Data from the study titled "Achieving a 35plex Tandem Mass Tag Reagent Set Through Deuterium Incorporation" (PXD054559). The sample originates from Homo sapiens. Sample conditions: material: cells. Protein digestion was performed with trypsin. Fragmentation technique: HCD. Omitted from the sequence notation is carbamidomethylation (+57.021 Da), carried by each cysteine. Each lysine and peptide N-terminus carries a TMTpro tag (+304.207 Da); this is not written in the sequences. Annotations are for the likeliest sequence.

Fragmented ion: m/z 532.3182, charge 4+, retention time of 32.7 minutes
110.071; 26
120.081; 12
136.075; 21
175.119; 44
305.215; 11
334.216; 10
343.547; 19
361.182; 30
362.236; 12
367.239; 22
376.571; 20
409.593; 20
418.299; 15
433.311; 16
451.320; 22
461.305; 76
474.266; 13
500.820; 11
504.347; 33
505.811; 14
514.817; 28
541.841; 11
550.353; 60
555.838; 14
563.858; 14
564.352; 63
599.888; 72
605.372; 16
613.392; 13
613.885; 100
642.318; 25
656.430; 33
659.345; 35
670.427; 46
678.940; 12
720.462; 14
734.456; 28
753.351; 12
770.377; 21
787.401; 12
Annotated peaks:
175.119 → y1
361.182 → y3
474.266 → y4
659.345 → y6
787.401 → y7
514.817 → b6(2+)
343.547 → b6(3+)
564.352 → b7(2+)
376.571 → b7(3+)
613.885 → b8(2+)
409.593 → b8(3+)
670.427 → b9(2+)
734.456 → b10(2+)
642.318 → y6-NH3
770.377 → y7-NH3
505.811 → b6-H2O(2+)
555.838 → b7-NH3(2+)
605.372 → b8-NH3(2+)
305.215 → tag ion
Top hit: RRPLNSVVLQQGLADR, 0.99
Elemental formula: C85[13C]7H161N29[15N]2O26 | Calculated monoisotopic mass: 2125.2405 Da | Intensity explained: 52% | Bond coverage: 8 of 15 | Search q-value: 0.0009 | From protein: Mitochondrial chaperone BCS1 (BCS1L, Q9Y276) | Residues: 185-200 | Observed mass: 2125.244 Da